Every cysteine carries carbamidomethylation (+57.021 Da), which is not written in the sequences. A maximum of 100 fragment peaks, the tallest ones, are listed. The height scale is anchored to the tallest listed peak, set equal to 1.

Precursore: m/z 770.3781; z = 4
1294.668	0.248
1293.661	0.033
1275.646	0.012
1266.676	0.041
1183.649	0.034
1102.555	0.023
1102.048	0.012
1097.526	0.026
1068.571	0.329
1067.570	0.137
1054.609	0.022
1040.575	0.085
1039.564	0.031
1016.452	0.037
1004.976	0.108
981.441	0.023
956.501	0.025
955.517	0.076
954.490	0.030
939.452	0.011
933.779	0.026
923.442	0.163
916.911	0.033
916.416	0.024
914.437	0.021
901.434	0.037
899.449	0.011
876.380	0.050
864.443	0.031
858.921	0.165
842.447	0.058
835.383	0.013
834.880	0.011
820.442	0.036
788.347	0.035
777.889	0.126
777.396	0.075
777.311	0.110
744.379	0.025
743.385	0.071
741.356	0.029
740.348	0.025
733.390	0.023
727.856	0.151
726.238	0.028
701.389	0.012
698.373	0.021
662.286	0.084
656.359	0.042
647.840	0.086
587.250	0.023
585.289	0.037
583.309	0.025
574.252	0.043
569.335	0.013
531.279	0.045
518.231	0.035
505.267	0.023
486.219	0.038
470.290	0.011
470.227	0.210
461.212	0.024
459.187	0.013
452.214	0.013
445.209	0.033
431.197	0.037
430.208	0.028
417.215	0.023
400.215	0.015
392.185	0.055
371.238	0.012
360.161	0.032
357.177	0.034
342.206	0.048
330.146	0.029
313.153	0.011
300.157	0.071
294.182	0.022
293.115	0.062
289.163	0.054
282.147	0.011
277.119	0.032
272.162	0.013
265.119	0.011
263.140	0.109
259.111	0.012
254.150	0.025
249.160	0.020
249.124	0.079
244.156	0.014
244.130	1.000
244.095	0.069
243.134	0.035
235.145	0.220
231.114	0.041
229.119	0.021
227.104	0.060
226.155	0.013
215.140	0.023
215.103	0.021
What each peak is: 289.163 -> y2; 461.212 -> y4; 662.286 -> y6; 777.311 -> y7; 876.380 -> y8; 939.452 -> y25+++; 263.140 -> b2; 392.185 -> b3; 505.267 -> b4; 733.390 -> b6; 1275.646 -> b11; 1102.048 -> b19++; 235.145 -> a2; 1102.555 -> b19++ isotope
Peptide candidates:
  YVELLDIKDGEPKPNTFNEVDSNGDNR - fairly confident, 90%
Mods: none; Protein: peptidylprolyl isomerase (NEMVEDRAFT_v1g162983, A7RUV7); Position in protein: 132-158; Taxon: Nematostella vectensis; Precursor neutral mass: 3077.483 Da; Peptide ends: one end was not made by the enzyme; Stretches of unproven order: Y1-V2, L5-D6, I7-E11, P12-E19, S22-N23, G24-D25, N26-R27

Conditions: Species of origin: Nematostella vectensis. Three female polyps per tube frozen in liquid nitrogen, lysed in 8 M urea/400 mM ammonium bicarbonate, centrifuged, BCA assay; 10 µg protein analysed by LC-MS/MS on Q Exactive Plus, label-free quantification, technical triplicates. Sample details: material: whole polyps (3 females pooled); strain: North Carolina population; treatment: control (20 °C, normal conditions). Proteolytic enzyme: trypsin. The fragments were produced by HCD.